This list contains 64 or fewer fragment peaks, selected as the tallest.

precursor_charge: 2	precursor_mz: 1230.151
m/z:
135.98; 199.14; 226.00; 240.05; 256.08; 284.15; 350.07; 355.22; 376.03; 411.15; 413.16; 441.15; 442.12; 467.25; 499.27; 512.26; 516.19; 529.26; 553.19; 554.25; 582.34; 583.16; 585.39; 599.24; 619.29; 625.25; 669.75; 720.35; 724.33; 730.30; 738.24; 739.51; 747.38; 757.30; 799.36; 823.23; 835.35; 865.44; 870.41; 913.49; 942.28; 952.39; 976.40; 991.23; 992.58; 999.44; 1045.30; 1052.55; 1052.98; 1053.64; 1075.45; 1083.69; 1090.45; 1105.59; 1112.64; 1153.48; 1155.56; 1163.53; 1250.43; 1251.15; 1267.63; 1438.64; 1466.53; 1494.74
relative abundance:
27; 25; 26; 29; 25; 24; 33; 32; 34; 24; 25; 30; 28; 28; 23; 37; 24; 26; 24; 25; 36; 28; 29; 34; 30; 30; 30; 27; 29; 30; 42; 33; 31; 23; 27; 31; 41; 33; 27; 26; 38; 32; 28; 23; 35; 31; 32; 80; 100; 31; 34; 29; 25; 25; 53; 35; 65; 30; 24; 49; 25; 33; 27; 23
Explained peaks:
585.39,y5
799.36,y7 +VD
913.49,y8 +N
1267.63,y11 +IIQ
1494.74,y13 +NL
582.34,b5
554.25,a5
135.98,imm Y
Top hit: ISFAYPGNDNLIIQNVDISLPR
Chance of being right: 0.90
Other candidates: none in contention
Modified residues: none
Share of listed intensity explained: 11%
Cleavages seen: 6 of 21
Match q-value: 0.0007
Protein: ABC transporter related (Tery_3782, Q10Y45)
Location: 363-384
Species: Trichodesmium erythraeum
Neutral mass: 2458.287 Da

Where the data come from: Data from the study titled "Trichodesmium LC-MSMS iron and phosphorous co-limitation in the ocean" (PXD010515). This one is from Trichodesmium erythraeum IMS101. Enzyme used for proteolysis: trypsin. Instrument | Orbitrap Fusion. Low-resolution MS/MS; allow 0.5 m/z on fragment masses.